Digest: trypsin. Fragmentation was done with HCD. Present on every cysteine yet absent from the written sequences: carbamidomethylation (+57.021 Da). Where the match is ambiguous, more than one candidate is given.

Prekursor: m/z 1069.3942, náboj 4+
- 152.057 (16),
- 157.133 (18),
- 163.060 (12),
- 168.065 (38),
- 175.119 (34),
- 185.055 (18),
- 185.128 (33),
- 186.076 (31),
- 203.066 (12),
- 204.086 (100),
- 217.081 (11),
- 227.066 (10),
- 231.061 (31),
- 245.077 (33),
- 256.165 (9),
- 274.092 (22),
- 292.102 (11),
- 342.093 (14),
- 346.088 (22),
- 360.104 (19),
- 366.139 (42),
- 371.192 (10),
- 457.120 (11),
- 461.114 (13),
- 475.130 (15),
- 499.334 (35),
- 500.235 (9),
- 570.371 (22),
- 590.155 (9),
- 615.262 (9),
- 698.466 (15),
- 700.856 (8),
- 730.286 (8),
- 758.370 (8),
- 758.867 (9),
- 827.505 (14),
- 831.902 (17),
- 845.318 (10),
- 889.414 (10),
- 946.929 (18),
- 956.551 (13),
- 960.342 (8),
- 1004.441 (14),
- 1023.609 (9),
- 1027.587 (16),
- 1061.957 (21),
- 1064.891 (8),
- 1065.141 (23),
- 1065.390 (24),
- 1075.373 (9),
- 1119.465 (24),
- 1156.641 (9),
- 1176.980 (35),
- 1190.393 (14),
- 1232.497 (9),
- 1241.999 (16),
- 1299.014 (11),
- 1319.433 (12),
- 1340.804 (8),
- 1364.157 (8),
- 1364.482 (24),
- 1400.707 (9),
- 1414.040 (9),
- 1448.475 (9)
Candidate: LAADEDDDDDDEEDDDEDDDDDDFDDEEAEEKAPVK(+27.99)K [fairly high]
Modifications: formylation on K36 | Formula: C168H240N40O91 | Precursor mass error: +2.2 ppm | Explained intensity: 63% | Bonds covered: 28 of 36 | Stretches of unproven order: L1-A2, D16-E17, D26-E27, A33-K37
Marked peaks:
a_2+ 157.133
b_2+ 185.128
DD-CO internal 203.066
DE-CO internal 217.081
DE-H2O internal 227.066
DD internal 231.061
DE internal 245.077
b_3+ 256.165
DED-H2O internal 342.093
DDD internal 346.088
DED internal 360.104
b_4+ 371.192
DDDD internal 461.114
DEDD internal 475.130
b_5+ 500.235
y_5+ 570.371
b_6+ 615.262
y_6+ 698.466
y_12++ 700.856
b_7+ 730.286
y_13++ 758.370
y_13++ isotope 758.867
y_7+ 827.505
y_14++ 831.902
b_8+ 845.318
y_15++ 889.414
y_16++ 946.929
y_8+ 956.551
b_9+ 960.342
y_17++ 1004.441
y_9+ 1027.587
y_18++ 1061.957
precursor-H2O++++ 1064.891
precursor-NH3++++ 1065.141
precursor-NH3++++ isotope 1065.390
b_10+ 1075.373
y_19++ 1119.465
y_10+ 1156.641
y_20++ 1176.980
b_11+ 1190.393
y_21-H2O++ 1232.497
y_22++ 1299.014
b_12+ 1319.433
y_35+++ 1364.157
y_35+++ isotope 1364.482
y_12+ 1400.707
y_24++ 1414.040
b_13+ 1448.475